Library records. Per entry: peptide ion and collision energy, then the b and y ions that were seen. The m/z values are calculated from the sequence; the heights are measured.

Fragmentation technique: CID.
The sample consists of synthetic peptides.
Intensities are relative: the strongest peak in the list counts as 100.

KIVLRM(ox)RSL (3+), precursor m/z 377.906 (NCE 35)
BEGIN PEAKS
121.597		1 = b2++
132.102		1 = y1
171.131		1 = b3++
188.121		1 = y3++
219.134		1 = y2
242.186		1 = b2
261.639		1 = y4++
305.724		1 = b5++
339.689		1 = y5++
379.241		1 = b6++
396.231		2 = y6++
445.766		55 = y7++
454.339		1 = b4
457.292		1 = b7++
502.308		100 = y8++
522.270		1 = y4
610.440		1 = b5
678.372		1 = y5
757.475		1 = b6
791.456		1 = y6
END PEAKS

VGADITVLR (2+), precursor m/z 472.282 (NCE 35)
BEGIN PEAKS
157.097		11 = b2
175.119		6 = y1
228.134		9 = b3
288.203		14 = y2
301.205		2 = y5++
343.161		29 = b4
358.719		1 = y6++
387.271		22 = y3
394.237		5 = y7++
422.748		2 = y8++
456.245		37 = b5
488.319		100 = y4
557.293		6 = b6
601.403		39 = y5
656.361		6 = b7
716.430		39 = y6
769.445		6 = b8
787.467		39 = y7
844.489		38 = y8
END PEAKS

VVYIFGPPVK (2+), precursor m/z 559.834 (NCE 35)
BEGIN PEAKS
199.144		21 = b2
246.181		1 = y2
249.158		4 = y5++
322.692		1 = y6++
343.234		1 = y3
362.207		21 = b3
379.234		1 = y7++
440.287		75 = y4
460.766		37 = y8++
475.292		24 = b4
497.308		61 = y5
510.300		2 = y9++
622.360		36 = b5
644.377		61 = y6
679.381		62 = b6
757.461		25 = y7
776.434		1 = b7
873.487		1 = b8
920.524		100 = y8
972.555		8 = b9
1019.592		1 = y9
END PEAKS

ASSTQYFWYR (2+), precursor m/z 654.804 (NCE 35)
BEGIN PEAKS
246.108		3 = b3
338.182		32 = y2
347.156		4 = b4
417.700		1 = y5++
475.215		17 = b5
481.730		8 = y6++
524.262		63 = y3
575.769		50 = y8++
619.285		24 = y9++
638.278		30 = b6
671.330		69 = y4
785.346		22 = b7
834.393		100 = y5
962.452		38 = y6
971.426		13 = b8
1063.500		17 = y7
1134.489		10 = b9
1150.532		13 = y8
1237.564		1 = y9
END PEAKS

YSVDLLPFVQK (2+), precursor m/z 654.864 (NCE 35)
BEGIN PEAKS
275.171		1 = y2
350.171		1 = b3
366.226		1 = y6++
422.768		1 = y7++
480.282		1 = y8++
521.308		3 = y4
529.816		3 = y9++
573.332		1 = y10++
578.282		11 = b5
618.361		100 = y5
691.366		23 = b6
731.445		52 = y6
788.419		1 = b7
844.529		17 = y7
935.487		2 = b8
959.556		29 = y8
1034.556		4 = b9
1058.625		16 = y9
1145.656		3 = y10
1162.614		4 = b10
END PEAKS

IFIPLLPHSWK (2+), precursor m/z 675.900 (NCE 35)
BEGIN PEAKS
261.160		23 = b2
333.192		1 = y2
374.244		11 = b3
384.214		1 = y6++
420.224		1 = y3
471.297		1 = b4
489.282		29 = y8++
545.824		25 = y9++
557.283		1 = y4
584.381		3 = b5
619.358		2 = y10++
654.336		13 = y5
697.465		6 = b6
767.420		5 = y6
794.517		1 = b7
880.504		2 = y7
931.576		1 = b8
977.557		100 = y8
1018.608		1 = b9
1090.641		7 = y9
1204.688		1 = b10
1237.709		1 = y10
END PEAKS

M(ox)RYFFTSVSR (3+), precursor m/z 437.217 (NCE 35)
BEGIN PEAKS
175.119		2 = y1
181.113		1 = y3++
224.629		2 = y4++
234.107		1 = b3++
262.151		7 = y2
275.153		6 = y5++
304.144		1 = b2
307.641		1 = b4++
348.687		2 = y6++
361.219		9 = y3
381.176		12 = b5++
431.699		100 = b6++
448.251		15 = y4
467.207		1 = b3
475.215		5 = b7++
524.750		2 = b8++
549.299		11 = y5
568.266		1 = b9++
581.804		1 = y9++
614.276		4 = b4
696.367		1 = y6
761.344		4 = b5
843.436		1 = y7
862.392		1 = b6
949.424		1 = b7
END PEAKS

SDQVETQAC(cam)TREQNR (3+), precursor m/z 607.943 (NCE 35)
BEGIN PEAKS
175.119		1 = y1
203.066		3 = b2
209.114		1 = y3++
289.162		1 = y2
331.125		12 = b3
351.686		2 = y5++
402.210		8 = y6++
417.220		1 = y3
430.193		15 = b4
482.225		13 = y7++
517.743		16 = y8++
546.263		2 = y4
559.236		7 = b5
581.773		10 = y9++
632.297		35 = y10++
638.783		2 = b11++
660.284		2 = b6
696.818		100 = y11++
702.364		1 = y5
703.304		1 = b12++
746.352		53 = y12++
767.334		1 = b13++
788.342		2 = b7
810.381		32 = y13++
824.355		1 = b14++
859.379		2 = b8
867.895		1 = y14++
1019.410		1 = b9
1120.458		1 = b10
1405.601		1 = b12
END PEAKS